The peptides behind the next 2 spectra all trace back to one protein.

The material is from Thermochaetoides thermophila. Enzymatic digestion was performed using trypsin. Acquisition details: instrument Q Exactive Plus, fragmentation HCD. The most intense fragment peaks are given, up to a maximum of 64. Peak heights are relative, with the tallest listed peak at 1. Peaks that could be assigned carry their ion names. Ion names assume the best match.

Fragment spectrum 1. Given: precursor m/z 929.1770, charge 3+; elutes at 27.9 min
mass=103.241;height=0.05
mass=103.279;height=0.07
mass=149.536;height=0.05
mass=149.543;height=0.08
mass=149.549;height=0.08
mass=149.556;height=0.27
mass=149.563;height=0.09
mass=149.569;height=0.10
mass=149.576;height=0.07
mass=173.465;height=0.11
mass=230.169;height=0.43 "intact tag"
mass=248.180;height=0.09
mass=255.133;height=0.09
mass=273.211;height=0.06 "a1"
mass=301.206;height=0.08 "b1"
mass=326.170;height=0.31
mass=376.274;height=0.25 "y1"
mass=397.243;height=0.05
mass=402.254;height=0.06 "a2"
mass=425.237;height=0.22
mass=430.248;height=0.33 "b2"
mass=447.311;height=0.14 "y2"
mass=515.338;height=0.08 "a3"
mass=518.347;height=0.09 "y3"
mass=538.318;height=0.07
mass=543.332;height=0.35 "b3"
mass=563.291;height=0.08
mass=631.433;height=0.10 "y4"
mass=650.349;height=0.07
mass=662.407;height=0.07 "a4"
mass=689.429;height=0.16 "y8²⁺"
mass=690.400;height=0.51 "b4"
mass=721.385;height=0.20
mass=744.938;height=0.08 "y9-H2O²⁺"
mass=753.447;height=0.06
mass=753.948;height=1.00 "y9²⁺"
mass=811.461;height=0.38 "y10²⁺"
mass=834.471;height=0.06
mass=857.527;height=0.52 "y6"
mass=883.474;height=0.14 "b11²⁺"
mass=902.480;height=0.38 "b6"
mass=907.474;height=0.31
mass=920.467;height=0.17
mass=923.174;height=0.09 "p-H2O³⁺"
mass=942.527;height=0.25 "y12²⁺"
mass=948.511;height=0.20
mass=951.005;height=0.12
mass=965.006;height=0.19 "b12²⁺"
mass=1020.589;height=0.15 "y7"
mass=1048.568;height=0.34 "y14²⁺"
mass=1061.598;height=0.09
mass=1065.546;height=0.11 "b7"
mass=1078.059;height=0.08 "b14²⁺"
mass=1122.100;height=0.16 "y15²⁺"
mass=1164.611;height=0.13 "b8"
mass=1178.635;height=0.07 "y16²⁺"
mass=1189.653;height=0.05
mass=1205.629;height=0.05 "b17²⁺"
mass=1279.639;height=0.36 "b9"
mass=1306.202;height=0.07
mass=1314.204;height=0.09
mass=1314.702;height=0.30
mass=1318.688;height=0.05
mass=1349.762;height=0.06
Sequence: (+229.16)-AEIFPDYVN(+0.98)EK(+229.16)YPELAAK(+229.16), firm

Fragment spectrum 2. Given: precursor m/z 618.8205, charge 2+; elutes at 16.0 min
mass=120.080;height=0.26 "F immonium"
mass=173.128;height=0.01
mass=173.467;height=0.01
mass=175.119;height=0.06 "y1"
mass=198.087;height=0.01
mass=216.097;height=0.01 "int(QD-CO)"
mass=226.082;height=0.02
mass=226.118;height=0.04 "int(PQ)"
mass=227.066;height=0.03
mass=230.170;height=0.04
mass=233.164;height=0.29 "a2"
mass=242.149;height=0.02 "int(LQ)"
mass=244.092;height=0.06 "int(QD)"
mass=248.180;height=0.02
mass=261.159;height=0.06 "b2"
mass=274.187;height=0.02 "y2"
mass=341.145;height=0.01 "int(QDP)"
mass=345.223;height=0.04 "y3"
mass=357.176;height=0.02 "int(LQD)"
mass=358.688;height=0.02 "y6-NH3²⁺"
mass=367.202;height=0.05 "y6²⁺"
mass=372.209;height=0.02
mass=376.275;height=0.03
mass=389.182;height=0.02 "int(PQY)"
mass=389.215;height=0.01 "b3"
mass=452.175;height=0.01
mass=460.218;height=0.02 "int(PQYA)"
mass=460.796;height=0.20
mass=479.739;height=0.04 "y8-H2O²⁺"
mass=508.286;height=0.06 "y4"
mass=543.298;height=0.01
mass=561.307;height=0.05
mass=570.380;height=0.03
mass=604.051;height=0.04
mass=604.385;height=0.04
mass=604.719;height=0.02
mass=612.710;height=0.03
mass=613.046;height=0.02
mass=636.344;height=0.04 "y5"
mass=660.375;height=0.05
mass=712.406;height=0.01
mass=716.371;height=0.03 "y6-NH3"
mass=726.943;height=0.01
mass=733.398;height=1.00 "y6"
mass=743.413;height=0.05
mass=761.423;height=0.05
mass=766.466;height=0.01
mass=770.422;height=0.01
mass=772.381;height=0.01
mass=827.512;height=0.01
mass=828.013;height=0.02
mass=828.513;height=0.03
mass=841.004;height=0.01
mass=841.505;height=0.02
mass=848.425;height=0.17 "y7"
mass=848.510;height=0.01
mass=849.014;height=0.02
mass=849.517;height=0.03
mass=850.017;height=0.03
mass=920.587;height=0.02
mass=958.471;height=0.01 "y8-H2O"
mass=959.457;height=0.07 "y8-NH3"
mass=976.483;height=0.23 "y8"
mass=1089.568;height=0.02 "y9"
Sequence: FLQDPQYAVR, firm

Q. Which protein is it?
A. NmrA-like domain-containing protein (CTHT_0072310, G0SFV9, Chaetomium thermophilum).

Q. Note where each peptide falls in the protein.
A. FLQDPQYAVR (30-39), AEIFPDYVNEKYPELAAK (164-181).

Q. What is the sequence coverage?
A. 28 of 356 residues, which is 8%.